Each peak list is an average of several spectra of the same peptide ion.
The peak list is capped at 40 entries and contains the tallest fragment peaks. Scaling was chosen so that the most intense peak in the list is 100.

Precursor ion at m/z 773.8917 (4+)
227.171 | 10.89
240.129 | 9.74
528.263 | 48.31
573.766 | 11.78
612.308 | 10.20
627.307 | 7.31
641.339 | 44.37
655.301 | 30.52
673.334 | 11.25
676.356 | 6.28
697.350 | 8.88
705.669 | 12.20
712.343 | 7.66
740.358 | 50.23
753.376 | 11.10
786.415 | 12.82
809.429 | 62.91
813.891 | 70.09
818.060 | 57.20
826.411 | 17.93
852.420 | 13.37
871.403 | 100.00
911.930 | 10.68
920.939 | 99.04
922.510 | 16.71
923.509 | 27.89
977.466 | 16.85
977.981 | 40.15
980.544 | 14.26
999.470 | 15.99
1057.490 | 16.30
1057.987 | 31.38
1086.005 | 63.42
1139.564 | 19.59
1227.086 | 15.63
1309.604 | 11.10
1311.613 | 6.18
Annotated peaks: 871.40: y(14)++, 920.94: y(15)++, 813.89: y(13)++, 1086.01: y(18)++, 809.43: b(8), 818.06: y(21)+++, 740.36: y(12)++, 641.34: b(6), 1057.99: y(17)++ 13C, 655.30: y(10)++, 1139.56: b(11), 977.47: y(16)++, 922.51: b(9), 1057.49: y(17)++, 999.47: y(8), 852.42: y(7), 573.77: y(9)++, 1309.60: y(10), 227.17: b(2), 911.93: y(15)-H2O++, 612.31: internal-PAIGC[Carbamidomethyl]L
Top candidate: ILIDGEPAIGC[Carbamidomethyl]LVDFGLYFFHNHAAFR 99%
Calculated monoisotopic mass: 3091.5378 Da
Share of listed intensity explained: 75%
Bond coverage: 14 of 26

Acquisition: Species sampled: Zea mays. The spectra were recorded with CID fragmentation.